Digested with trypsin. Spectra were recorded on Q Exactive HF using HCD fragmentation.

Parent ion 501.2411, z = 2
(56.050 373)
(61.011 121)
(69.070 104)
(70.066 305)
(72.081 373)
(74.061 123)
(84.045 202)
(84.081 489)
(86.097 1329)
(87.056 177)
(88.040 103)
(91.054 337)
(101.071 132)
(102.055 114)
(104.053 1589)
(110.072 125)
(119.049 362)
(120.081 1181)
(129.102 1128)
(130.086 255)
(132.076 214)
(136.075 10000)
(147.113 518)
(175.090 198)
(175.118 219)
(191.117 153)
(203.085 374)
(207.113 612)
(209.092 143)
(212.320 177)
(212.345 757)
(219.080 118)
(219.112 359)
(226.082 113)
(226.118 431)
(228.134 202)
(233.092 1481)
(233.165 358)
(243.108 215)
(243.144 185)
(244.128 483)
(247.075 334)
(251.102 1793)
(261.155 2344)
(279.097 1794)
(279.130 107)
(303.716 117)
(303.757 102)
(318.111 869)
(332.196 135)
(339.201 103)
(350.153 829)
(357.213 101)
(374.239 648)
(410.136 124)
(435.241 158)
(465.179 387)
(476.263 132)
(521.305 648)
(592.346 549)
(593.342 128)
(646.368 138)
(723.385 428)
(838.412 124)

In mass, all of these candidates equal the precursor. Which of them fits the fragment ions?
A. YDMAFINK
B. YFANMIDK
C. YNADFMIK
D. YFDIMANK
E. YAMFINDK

A, sequence YDMAFINK. Match counts for b and y ions: 9 for A, 2 for B, 2 for C, 4 for D and 2 for E.

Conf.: near certain, 99%
Peak assignments:
84.081,imm. K-17
86.097,imm. L/I
87.056,imm. N
88.040,imm. D
104.053,imm. M
120.081,imm. F
129.102,y_1-18
130.086,y_1-17
136.075,imm. Y
147.113,y_1
175.090,MA-28 internal
191.117,AF-28 internal
203.085,MA internal
219.080,DM-28 internal
219.112,AF internal
228.134,IN internal
243.144,y_2-18
244.128,y_2-17
247.075,DM internal
251.102,a_2
261.155,y_2
279.097,b_2
318.111,DMA internal
332.196,AFI internal
350.153,MAF internal
357.213,y_3-17
374.239,y_3
410.136,b_3
465.179,DMAF internal
521.305,y_4
592.346,y_5
723.385,y_6
838.412,y_7